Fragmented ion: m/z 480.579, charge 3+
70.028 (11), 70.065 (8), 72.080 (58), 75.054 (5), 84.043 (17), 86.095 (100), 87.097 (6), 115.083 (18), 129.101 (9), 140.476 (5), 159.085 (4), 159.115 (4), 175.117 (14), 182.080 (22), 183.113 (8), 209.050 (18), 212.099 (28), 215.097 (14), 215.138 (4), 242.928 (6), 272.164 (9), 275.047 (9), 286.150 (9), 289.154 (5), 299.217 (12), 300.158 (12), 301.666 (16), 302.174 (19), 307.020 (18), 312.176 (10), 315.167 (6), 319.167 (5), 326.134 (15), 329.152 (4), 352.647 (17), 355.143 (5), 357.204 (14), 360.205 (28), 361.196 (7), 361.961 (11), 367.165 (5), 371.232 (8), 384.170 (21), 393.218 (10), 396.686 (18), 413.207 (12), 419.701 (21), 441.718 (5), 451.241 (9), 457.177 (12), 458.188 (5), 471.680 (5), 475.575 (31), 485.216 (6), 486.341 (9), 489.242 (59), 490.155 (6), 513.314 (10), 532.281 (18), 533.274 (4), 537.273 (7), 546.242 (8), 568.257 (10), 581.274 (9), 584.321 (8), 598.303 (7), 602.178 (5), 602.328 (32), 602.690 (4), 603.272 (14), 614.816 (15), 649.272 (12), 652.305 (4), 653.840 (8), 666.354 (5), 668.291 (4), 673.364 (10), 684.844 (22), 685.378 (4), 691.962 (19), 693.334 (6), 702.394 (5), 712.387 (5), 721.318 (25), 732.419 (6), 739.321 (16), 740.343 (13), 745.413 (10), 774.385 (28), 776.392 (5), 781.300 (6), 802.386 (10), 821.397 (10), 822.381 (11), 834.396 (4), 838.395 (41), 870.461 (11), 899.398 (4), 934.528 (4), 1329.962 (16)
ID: ASGHLAN[+0.9840]SVLEANR 0.98
Mods: deamidation on N7
Intensity explained: 34%
Backbone bonds with an ion: 7 of 13
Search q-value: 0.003
Precursor neutral mass: 1438.715 Da
What each peak is: [(72.080, "Imm-V"), (86.095, "Imm-L/I"), (87.097, "Imm-L/I M+1"), (175.117, "y1"), (301.666, "y5++"), (360.205, "y3"), (419.701, "b9++"), (489.242, "y4"), (537.273, "b6"), (584.321, "y5-H2O"), (602.328, "y5"), (652.305, "b7"), (684.844, "y13++"), (721.318, "b8-H2O"), (838.395, "b9")]

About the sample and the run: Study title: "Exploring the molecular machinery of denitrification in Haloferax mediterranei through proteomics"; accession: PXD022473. Sample organism: Haloferax mediterranei ATCC 33500. Conditions of this sample: strain: R-4 (ATCC 33500); material: membrane fraction (detergent micelles); genotype: wild type; treatment: anaerobic with 50 mM nitrate (denitrifying); time: 6 days anaerobic incubation; medium: 20% salt water with 0.5% yeast extract; extract: Triton X-100 solubilised membrane proteins; method: reversed-phase peptide LC, positive ESI QTOF, Auto MS/MS. The digestion used trypsin. Spectra were acquired by CID fragmentation.